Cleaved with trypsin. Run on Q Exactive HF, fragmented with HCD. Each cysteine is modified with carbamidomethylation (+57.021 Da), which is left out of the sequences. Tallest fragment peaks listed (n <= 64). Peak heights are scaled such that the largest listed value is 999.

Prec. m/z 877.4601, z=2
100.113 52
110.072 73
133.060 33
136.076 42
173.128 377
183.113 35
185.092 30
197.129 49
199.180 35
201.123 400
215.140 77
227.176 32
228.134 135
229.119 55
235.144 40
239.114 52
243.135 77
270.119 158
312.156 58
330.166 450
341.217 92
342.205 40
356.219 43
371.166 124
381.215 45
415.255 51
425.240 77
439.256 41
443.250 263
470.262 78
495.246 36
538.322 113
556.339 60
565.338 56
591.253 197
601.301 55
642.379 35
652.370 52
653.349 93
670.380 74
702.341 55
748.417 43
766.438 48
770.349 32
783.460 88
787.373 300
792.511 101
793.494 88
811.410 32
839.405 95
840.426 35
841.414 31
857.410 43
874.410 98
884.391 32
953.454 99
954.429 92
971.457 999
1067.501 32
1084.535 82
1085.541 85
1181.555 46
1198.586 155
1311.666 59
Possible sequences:
* TVELLNIPSPVGYTHN (confident, 99%)
PTMs: none
Molecular formula: C79H124N20O25
Calculated monoisotopic mass: 1752.9046 Da
Backbone bonds with an ion: 12 of 15
Termini: one end was not made by the enzyme
Residues whose order the peaks leave open: T1-V2, P10-V11, G12-Y13
Annotated peaks:
100.113 52 none
110.072 73 Imm-H
133.060 33 y1
136.076 42 Imm-Y
173.128 377 a2
183.113 35 b2-H2O
185.092 30 int(PS)
197.129 49 int(PV)
199.180 35 int(LL-CO)
201.123 400 b2
215.140 77 int(EL-CO)
227.176 32 int(LL)
228.134 135 int(LN)
229.119 55 int(VE)
235.144 40 none
239.114 52 int(TH)
243.135 77 int(EL)
270.119 158 y2
312.156 58 b3-H2O
330.166 450 b3
341.217 92 int(LLN)
342.205 40 int(VEL)
356.219 43 int(ELL)
371.166 124 y3
381.215 45 int(PSPV)
415.255 51 a4
425.240 77 b4-H2O
439.256 41 none
443.250 263 b4
470.262 78 int(ELLN)
495.246 36 none
538.322 113 b5-H2O
556.339 60 b5
565.338 56 none
591.253 197 y5
601.301 55 int(PSPVGY)
642.379 35 a6
652.370 52 b6-H2O
653.349 93 b6-NH3
670.380 74 b6
702.341 55 none
748.417 43 none
766.438 48 b7-NH3
770.349 32 y7-NH3
783.460 88 b7
787.373 300 y7
792.511 101 none
793.494 88 none
811.410 32 none
839.405 95 none
840.426 35 none
841.414 31 none
857.410 43 none
874.410 98 y8
884.391 32 none
953.454 99 y9-H2O
954.429 92 y9-NH3
971.457 999 y9
1067.501 32 y10-NH3
1084.535 82 y10
1085.541 85 y10 13C
1181.555 46 y11-NH3
1198.586 155 y11
1311.666 59 y12